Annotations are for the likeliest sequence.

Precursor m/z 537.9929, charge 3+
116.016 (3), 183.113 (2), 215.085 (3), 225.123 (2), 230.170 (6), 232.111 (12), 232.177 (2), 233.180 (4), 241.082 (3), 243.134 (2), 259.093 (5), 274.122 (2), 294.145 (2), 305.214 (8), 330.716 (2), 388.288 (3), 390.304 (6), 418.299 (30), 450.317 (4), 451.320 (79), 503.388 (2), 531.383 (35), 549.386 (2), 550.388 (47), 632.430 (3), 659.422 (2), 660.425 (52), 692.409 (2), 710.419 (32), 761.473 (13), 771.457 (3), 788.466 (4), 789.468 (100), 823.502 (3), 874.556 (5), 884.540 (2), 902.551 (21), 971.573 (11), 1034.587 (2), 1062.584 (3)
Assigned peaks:
225.12: int IE-18
241.08: int EE-18
243.13: int IE
259.09: int EE
274.12: int LC[Carbamidomethyl]
305.21: whole tag
390.30: a1
418.30: b1
451.32: y1
503.39: a2
531.38: b2
550.39: y2
632.43: a3
660.43: b3
692.41: y3-18
710.42: y3
761.47: a4
771.46: b4-18
789.47: b4
823.50: y4
874.56: a5
884.54: b5-18
902.55: b5
1034.59: a6
1062.58: b6
Potential peptides:
1. [TMTpro]-LIEELC[Carbamidomethyl]VK[TMTpro] (confidence 0.99)
PTMs: a TMTpro tag on the N-terminus, carbamidomethylation on C6 and a TMTpro tag on K8
Molecular formula: C60[13C]14H128N12[15N]4O20S
Theoretical neutral mass: 1610.9563 Da
Precursor error: +0.4 ppm
Explained intensity: 88%
Cleavages seen: 7 of 7
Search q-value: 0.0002
Stretches of unproven order: none

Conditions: In terms of species, the sample is from Rattus norvegicus. Experimental condition: material: hippocampus; time: aged (70 weeks old at start); tmt mix: ethanol gavage and water gavage rats; fraction: 6. The proteins had been digested by trypsin. The spectra were recorded on Q Exactive HF.